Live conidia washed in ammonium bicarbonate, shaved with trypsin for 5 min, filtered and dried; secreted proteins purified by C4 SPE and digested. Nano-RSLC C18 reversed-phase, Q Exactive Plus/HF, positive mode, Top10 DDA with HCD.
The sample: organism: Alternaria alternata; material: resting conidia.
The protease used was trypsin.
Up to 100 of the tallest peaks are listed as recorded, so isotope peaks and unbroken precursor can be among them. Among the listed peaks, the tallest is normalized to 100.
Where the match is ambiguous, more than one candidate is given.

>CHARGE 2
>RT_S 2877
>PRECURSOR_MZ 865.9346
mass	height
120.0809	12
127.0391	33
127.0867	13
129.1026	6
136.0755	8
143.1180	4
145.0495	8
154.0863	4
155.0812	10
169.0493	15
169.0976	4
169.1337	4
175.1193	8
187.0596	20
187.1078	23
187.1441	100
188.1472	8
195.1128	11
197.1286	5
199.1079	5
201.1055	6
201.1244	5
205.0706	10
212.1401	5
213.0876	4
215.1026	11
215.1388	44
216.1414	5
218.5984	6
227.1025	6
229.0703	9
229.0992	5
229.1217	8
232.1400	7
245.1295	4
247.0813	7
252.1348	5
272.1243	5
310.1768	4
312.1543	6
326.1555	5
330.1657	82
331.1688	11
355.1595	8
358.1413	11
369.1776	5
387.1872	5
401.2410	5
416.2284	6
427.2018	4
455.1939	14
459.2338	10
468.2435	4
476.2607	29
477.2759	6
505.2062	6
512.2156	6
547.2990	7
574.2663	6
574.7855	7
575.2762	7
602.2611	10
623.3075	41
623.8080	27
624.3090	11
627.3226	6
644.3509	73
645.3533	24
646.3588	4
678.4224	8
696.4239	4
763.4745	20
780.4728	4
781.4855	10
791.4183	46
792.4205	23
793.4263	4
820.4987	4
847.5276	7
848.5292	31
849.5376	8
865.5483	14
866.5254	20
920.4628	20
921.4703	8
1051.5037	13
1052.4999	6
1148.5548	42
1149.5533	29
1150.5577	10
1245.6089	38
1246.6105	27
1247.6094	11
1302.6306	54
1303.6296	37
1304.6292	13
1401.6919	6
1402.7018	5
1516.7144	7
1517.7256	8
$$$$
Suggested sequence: TIDVGPPMEFPAPFGR (confidence 99%)
PTMs: none; Molecular formula: C80H119N19O22S; Precursor mass error: +2.8 ppm; Intensity explained: 75%; Backbone bonds with an ion: 13 of 15; From protein: ATP citrate synthase (AA0117_g249, A0A177DSJ7); Position in protein: 282-297; Measured neutral mass: 1729.855 Da; Peptide ends: one end was not made by the enzyme; Residues the ladder does not order: T1-I2, P13-F14
Marked peaks:
120.0809  F immonium
127.0867  GP-CO internal
155.0812  GP internal
169.0976  PA internal
175.1193  y1
187.1078  DV-CO internal
187.1441  a2
188.1472  a2+i
195.1128  PP internal
197.1286  b2-H2O
201.1055  PM-CO internal
215.1026  DV internal
215.1388  b2
216.1414  b2+i
229.0992  PM internal
232.1400  y2
245.1295  FP internal
252.1348  GPP internal
272.1243  DVG internal
312.1543  b3-H2O
326.1555  PPM internal
330.1657  b3
331.1688  b3+i
358.1413  PME internal
369.1776  DVGP internal
455.1939  PPME internal
459.2338  y4-NH3
468.2435  b5-H2O
476.2607  y4
547.2990  y5
574.7855  y10^2
602.2611  PPMEF internal
623.3075  y11^2
623.8080  y11^2+i
624.3090  y11^2+2i
627.3226  y6-NH3
644.3509  y6
645.3533  y6+i
646.3588  y6+2i
791.4183  y7
792.4205  y7+i
793.4263  y7+2i
920.4628  y8
921.4703  y8+i
1051.5037  y9
1052.4999  y9+i
1148.5548  y10
1149.5533  y10+i
1150.5577  y10+2i
1245.6089  y11
1246.6105  y11+i
1247.6094  y11+2i
1302.6306  y12
1303.6296  y12+i
1304.6292  y12+2i
1401.6919  y13
1402.7018  y13+i
1516.7144  y14
1517.7256  y14+i